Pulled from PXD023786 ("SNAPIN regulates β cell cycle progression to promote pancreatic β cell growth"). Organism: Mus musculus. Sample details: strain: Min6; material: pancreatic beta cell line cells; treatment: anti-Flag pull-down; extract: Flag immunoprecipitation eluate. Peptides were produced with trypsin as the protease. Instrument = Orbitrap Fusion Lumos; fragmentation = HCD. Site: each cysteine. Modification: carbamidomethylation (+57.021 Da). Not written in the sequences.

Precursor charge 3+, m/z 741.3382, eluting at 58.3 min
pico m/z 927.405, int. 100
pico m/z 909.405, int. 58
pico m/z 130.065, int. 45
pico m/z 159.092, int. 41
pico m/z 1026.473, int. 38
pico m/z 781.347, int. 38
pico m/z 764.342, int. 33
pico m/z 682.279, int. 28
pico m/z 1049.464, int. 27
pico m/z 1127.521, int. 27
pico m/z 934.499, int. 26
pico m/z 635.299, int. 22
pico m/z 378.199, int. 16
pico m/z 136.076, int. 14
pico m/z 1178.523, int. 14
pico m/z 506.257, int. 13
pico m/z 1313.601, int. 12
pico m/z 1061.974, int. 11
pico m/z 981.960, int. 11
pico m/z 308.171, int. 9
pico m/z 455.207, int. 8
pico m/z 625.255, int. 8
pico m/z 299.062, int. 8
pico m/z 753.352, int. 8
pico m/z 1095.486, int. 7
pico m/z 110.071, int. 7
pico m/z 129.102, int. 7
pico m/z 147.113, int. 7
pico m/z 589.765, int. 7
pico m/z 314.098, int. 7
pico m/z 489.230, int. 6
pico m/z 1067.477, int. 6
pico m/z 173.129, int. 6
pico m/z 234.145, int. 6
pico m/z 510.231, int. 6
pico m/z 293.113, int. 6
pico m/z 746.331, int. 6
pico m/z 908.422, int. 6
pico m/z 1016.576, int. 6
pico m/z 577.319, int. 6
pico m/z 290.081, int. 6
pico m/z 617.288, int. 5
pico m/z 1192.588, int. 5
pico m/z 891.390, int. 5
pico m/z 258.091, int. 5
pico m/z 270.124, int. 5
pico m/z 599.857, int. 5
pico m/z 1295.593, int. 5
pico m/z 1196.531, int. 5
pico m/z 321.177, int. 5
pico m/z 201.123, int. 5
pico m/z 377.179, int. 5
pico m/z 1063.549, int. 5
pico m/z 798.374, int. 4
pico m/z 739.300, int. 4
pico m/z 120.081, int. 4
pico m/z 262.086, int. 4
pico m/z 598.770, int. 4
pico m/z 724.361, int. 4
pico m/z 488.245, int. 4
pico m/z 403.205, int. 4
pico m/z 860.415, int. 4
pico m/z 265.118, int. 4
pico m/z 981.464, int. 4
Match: VAHSDDGVQWTVYEEQGSSK
Probability correct: 99%
PTMs: none
Elemental formula: C95H140N26O36
Error: +0.2 ppm
Intensity explained: 74%
Bond coverage: 17 of 19
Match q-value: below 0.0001
Source protein: Lactadherin (Mfge8, P21956)
Residues: 399-418
Species: Mus musculus
Neutral mass: 2220.993 Da
Fragment assignments:
mz,ion
147.113,y1
234.145,y2
321.177,y3
378.199,y4
506.257,y5
635.299,y6
764.342,y7
927.405,y8
1026.473,y9
1127.521,y10
1313.601,y11
1061.974,y19^2
308.171,b3
510.231,b5
625.255,b6
682.279,b7
781.347,b8
909.405,b9
455.207,b9^2
1095.486,b10
1196.531,b11
598.770,b11^2
1295.593,b12
129.102,y1-18
488.245,y5-18
489.230,y5-17
617.288,y6-18
746.331,y7-18
891.390,b9-18
1178.523,b11-18
589.765,b11-18^2
753.352,a8
173.129,int TV-28
201.123,int TV
265.118,int YE-28
293.113,int YE
110.071,immonium H
136.076,immonium Y
159.092,immonium W